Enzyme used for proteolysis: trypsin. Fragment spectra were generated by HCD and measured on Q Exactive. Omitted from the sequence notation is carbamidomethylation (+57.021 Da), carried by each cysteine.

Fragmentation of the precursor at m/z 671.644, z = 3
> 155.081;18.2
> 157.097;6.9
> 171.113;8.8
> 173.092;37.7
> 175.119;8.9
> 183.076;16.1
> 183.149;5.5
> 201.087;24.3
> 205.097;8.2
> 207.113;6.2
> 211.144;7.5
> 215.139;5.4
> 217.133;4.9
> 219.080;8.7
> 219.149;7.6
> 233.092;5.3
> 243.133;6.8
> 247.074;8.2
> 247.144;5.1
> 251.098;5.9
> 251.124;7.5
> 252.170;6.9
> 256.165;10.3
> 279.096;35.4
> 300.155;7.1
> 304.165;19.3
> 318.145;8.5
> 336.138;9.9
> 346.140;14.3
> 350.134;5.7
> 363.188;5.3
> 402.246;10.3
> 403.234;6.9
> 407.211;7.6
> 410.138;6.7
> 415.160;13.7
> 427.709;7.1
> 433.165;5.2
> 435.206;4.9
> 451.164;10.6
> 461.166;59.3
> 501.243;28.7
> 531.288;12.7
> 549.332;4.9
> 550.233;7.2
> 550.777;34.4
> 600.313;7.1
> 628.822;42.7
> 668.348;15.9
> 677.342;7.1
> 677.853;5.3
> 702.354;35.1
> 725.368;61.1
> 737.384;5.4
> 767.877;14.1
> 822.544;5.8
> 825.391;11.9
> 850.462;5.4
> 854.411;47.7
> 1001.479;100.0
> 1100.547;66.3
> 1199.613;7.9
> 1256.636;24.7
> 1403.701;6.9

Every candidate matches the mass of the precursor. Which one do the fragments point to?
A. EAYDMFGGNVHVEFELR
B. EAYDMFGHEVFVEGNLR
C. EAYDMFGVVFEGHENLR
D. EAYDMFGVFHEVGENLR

It's C: EAYDMFGVVFEGHENLR. Matched ions (b and y): 10 for A, 11 for B, 21 for C and 14 for D.

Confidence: 99%
Assignments:
  157.097 int. GV
  173.092 a2
  175.119 y1
  183.076 b2-H2O
  201.087 b2
  205.097 int. FG
  219.080 int. DM-CO
  219.149 int. VF-CO
  247.074 int. DM
  247.144 int. VF
  256.165 int. GVV
  279.096 int. YD
  304.165 int. FGV
  336.138 int. MFG
  346.140 b3-H2O
  350.134 int. AYD
  363.188 y6²⁺
  402.246 y3
  403.234 int. FGVV
  410.138 int. YDM
  427.709 y7²⁺
  435.206 int. MFGV
  451.164 int. DMFG
  461.166 b4-H2O
  501.243 y8²⁺
  531.288 y4
  550.777 y9²⁺
  600.313 y10²⁺
  628.822 y11²⁺
  668.348 y5
  702.354 y12²⁺
  725.368 y6
  767.877 y13²⁺
  825.391 y14²⁺
  854.411 y7
  1001.479 y8
  1100.547 y9
  1199.613 y10
  1256.636 y11
  1403.701 y12